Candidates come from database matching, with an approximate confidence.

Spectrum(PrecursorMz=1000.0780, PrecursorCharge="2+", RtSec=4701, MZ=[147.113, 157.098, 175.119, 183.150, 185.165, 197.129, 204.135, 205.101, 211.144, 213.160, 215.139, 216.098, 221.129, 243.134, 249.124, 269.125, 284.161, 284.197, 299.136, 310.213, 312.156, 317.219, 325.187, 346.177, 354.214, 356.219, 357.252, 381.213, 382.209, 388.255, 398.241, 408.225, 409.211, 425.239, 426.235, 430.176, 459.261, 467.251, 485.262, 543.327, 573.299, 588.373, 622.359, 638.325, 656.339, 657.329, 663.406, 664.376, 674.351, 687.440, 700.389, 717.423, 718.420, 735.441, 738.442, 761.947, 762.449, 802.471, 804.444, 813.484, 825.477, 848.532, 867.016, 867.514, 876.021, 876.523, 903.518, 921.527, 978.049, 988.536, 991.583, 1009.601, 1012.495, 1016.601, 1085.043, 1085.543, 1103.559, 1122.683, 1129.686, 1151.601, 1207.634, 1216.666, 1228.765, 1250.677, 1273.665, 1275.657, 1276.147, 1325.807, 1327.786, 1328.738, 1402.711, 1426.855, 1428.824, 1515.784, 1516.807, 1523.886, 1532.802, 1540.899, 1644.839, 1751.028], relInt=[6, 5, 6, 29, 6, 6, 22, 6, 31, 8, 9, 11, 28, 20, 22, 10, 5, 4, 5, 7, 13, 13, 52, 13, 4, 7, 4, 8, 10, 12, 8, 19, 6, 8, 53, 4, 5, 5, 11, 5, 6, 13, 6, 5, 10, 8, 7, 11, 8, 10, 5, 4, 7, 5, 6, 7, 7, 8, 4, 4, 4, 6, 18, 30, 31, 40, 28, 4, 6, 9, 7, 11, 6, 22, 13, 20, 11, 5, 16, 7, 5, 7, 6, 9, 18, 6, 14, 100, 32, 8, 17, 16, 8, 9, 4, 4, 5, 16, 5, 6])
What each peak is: 147.113 [y1], 204.135 [y2], 317.219 [y3], 388.255 [y4], 588.373 [y6], 687.440 [y7], 802.471 [y8], 903.518 [y9], 1016.601 [y10], 1129.686 [y11], 1228.765 [y12], 1325.807 [y13], 663.406 [y13^2], 1426.855 [y14], 1540.899 [y15], 1751.028 [y17], 876.021 [y17^2], 249.124 [b2], 346.177 [b3], 459.261 [b4], 573.299 [b5], 674.351 [b6], 761.947 [y15-H2O^2], 867.016 [y17-H2O^2], 867.514 [y17-NH3^2], 656.339 [b6-H2O], 657.329 [b6-NH3], 221.129 [a2], 183.150 [internal PL-CO], 185.165 [internal VL-CO], 197.129 [internal PV], 211.144 [internal PL], 213.160 [internal VL], 215.139 [internal IT], 216.098 [internal NT], 310.213 [internal PVL], 325.187 [internal PLN], 426.235 [internal PLNT], 622.359 [internal PLNTPV], 762.449 [y15-H2O^2+i], 876.523 [y17^2+i]
Candidate: TFPLNTPVLITDVSLAIGK
Assignment confidence: firm
Lower-ranked matches: nothing close
Mods: none
Calculated mass: 1998.1401 Da
Error: +0.7 ppm
Backbone bonds with an ion: 16 of 18
Protein: Phage tail protein (GPY51_16900, A0A6L9JRR2)
Residues: 42-60
Organism: Photorhabdus laumondii
Observed mass: 1998.141 Da

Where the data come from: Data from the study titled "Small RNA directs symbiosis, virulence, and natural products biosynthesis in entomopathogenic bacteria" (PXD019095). The sample under study is from Photorhabdus laumondii. The study examines how the Hfq-dependent small RNA ArcZ controls specialized metabolite production in entomopathogenic bacteria by base-pairing with the mRNA of the repressor HexA. Label-free proteomics of bacterial cell pellets was used alongside transcriptomics to describe the regulon. Enzyme: trypsin. Data were collected on Q Exactive.